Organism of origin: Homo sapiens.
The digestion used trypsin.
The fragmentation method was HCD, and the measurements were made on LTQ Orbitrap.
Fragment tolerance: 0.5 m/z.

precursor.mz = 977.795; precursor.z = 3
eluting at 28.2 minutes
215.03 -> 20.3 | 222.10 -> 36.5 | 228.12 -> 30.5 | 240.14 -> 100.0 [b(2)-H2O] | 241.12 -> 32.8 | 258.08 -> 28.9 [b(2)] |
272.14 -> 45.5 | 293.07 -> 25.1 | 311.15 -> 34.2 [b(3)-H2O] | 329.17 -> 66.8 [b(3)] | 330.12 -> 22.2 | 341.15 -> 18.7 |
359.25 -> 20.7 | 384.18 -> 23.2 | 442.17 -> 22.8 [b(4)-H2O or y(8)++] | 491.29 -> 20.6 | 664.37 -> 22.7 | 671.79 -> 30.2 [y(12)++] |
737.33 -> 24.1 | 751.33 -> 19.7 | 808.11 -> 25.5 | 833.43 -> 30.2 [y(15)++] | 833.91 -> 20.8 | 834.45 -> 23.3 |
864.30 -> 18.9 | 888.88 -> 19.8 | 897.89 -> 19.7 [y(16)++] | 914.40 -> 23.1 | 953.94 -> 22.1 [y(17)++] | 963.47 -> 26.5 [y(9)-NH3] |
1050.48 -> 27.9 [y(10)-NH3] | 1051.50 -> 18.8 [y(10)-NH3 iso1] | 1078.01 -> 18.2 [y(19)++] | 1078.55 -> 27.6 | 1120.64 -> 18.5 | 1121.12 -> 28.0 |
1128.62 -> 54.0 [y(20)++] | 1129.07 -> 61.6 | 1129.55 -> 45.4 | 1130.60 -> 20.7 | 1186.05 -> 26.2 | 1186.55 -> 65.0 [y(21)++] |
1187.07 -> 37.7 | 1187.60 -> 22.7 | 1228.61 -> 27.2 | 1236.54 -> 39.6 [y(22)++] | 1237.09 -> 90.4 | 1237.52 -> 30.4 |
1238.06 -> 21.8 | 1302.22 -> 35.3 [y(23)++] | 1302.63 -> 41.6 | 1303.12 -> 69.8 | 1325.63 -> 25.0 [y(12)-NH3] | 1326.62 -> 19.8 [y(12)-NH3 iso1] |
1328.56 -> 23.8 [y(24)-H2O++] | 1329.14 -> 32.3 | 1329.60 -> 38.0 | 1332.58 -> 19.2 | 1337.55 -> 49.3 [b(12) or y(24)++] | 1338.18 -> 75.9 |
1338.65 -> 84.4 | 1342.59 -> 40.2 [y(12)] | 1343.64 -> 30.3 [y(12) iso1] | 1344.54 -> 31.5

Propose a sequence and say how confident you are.
EKAMTDTFTLQAHDQFSPFSSSSGRR
Assignment confidence: 99%
Next best: none in contention

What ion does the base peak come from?
The annotation at m/z 240.14 is b(2)-H2O, which stands for the first 2 residues (EK), charge 1+ after loss of water.

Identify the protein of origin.
Methylcrotonoyl-CoA carboxylase subunit alpha, mitochondrial (MCCC1, Q96RQ3), residues 519 to 544.